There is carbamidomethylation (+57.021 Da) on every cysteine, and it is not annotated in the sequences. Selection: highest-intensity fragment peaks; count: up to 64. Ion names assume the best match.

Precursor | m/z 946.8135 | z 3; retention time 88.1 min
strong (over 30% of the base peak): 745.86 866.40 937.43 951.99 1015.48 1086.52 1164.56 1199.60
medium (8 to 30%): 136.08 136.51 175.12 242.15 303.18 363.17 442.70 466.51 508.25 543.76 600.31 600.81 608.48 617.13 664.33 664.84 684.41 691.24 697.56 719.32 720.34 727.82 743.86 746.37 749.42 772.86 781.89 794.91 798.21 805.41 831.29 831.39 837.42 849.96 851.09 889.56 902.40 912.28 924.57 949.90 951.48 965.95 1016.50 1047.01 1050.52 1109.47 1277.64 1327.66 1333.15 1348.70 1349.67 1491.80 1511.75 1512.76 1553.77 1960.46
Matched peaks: 136.08 [Imm-Y]; 175.12 [y1]; 242.15 [int IQ]; 303.18 [y3]; 442.70 [b9-H2O++]; 508.25 [b10++]; 543.76 [b11++]; 600.31 [b12++]; 664.33 [b13++]; 664.84 [b13++ isotope]; 719.32 [y7]; 745.86 [b14++]; 866.40 [y8]; 902.40 [b9]; 937.43 [y9]; 951.48 [b18++]; 1015.48 [b10]; 1050.52 [y10]; 1086.52 [b11]; 1164.56 [y11]; 1199.60 [b12]; 1277.64 [y12]; 1327.66 [b13]; 1348.70 [y13]; 1511.75 [y14]; 1512.76 [y14 isotope]
Candidate: HLSTGTM(+15.99)TGLAIQYALNIAFSEAEGAR - 0.90
Mods: oxidation on M7; Chemical formula: C123H196N34O41S; Theoretical neutral mass: 2837.4018 Da; Cleavages seen: 14 of 26; Protein match: Matrilin-2 (MATN2, O00339); Protein positions: 129-155; Species: Homo sapiens; Residues whose order the peaks leave open: H1-G9, S21-E24, G25-A26

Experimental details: The sample was taken from Homo sapiens. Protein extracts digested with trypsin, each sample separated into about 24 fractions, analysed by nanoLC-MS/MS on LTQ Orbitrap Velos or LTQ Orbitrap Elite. Proteolysis was carried out with trypsin. Ions fragmented via HCD.